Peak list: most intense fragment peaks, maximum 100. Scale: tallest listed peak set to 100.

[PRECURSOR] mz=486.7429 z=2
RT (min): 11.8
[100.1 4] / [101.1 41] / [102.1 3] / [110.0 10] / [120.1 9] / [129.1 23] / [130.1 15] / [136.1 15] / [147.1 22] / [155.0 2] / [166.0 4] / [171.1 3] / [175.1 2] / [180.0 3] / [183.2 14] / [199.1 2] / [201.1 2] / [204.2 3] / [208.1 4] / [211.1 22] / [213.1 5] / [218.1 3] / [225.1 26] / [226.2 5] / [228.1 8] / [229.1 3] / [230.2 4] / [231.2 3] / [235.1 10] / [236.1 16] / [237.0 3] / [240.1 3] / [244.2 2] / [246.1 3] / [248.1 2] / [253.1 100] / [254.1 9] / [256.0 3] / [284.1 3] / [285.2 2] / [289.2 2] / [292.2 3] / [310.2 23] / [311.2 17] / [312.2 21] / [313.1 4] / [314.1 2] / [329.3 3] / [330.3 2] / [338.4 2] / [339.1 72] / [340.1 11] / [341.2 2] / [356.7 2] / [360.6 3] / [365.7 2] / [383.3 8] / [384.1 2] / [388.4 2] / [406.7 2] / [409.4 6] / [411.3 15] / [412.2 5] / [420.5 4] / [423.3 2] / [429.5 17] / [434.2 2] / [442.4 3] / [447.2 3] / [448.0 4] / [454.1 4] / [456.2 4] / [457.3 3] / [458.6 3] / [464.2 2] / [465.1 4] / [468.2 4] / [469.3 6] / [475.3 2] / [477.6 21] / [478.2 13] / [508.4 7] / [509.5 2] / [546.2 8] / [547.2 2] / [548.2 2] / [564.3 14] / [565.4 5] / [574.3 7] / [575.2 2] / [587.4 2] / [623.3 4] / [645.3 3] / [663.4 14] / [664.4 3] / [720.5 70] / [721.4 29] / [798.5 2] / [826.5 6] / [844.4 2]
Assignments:
- 147.1: y1
- 310.2: y2
- 409.4: y3
- 508.4: y4
- 623.3: y5
- 312.2: y5^2
- 720.5: y6
- 429.5: y7^2
- 253.1: b2
- 465.1: b4
- 564.3: b5
- 663.4: b6
- 826.5: b7
- 129.1: y1-H2O
- 292.2: y2-H2O
- 235.1: b2-H2O
- 236.1: b2-NH3
- 447.2: b4-H2O
- 645.3: b6-H2O
- 225.1: a2
- 798.5: a7
- 477.6: precursor-H2O^2
- 110.0: imm(H)
- 136.1: imm(Y)
- 509.5: y4 isotope
- 565.4: b5 isotope
- 664.4: b6 isotope
- 721.4: y6 isotope
Candidate: DHPDVVYK
Conf.: 99%
Modifications: none
Molecular formula: C44H65N11O14
Theoretical neutral mass: 971.4712 Da
Source protein: Protein translocase subunit SecA (secA, B8I1Y5)
Observed mass: 971.471 Da
Order not fixed by the main ion series: none

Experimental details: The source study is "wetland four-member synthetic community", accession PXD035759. Conditions of this sample: organism: Ruminiclostridium cellulolyticum + Desulfovibrio vulgaris + Methanospirillum hungatei + Methanosaeta concilii; strain: H10 + Hildenborough + JF-1 + GP6; material: cells (quad-culture cell pellet); medium: modified VM medium with 10 g/L cellulose. The peptides come from proteins digested with trypsin. The peptide ions were fragmented by HCD; the mass spectrometer was LTQ Orbitrap Elite. MS2 resolution: low (0.5 m/z tolerance).